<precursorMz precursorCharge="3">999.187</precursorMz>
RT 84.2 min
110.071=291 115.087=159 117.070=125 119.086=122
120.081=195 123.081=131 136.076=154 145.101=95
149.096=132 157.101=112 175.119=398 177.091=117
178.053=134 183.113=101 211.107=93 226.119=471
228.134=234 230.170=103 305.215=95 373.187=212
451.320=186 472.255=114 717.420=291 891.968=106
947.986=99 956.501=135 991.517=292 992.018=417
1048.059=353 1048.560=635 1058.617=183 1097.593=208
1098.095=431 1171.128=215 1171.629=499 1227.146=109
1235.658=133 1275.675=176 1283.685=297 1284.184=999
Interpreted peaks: y1 = 175.119, y5 = 717.420, y8 = 1058.617, y15 2+ = 891.968, y17 2+ = 991.517, y18 2+ = 1048.059, y19 2+ = 1097.593, y20 2+ = 1171.128, y22 2+ = 1283.685, b2 = 228.134, b2-NH3 = 211.107, internal PQF = 373.187, internal PQFV = 472.255, imm(H) = 110.071, imm(F) = 120.081, y17 2+ isotope = 992.018, y18 2+ isotope = 1048.560, y19 2+ isotope = 1098.095, y20 2+ isotope = 1171.629
Likeliest peptide: LNSDPQFVLAQNVGTTHDLLDIC(+57.02)LRR
Match confidence: highly likely, 90%
Mods: carbamidomethylation on C23
Explained intensity: 58%
Bonds covered: 10 of 25
From protein: Bleomycin hydrolase (Blmh, Q8R016)
Protein positions: 18-43
Protein's organism: Mus musculus
Measured neutral mass: 2994.539 Da
Residues the ladder does not order: L1-N2, S3-D4, P5-Q6, A10-Q11, N12-D18, L19-D21, I22-R25

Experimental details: Species listed for the study: Acyrthosiphon pisum and Mus musculus. Sample conditions: material: tissue membrane protein fraction (pooled TMT mix of six tissues); tmt channels: kidney, heart, brain, liver, brown adipose tissue, white adipose tissue (2 replicates each), tissue mixture; extract: SDC-ACE enriched de-palmitoylated peptides; method: TMTpro labelling, high pH RP fractionation, Orbitrap Exploris 480, HCD; fraction: high pH fraction 04. Protease for the digest: trypsin. Fragmentation mode: HCD.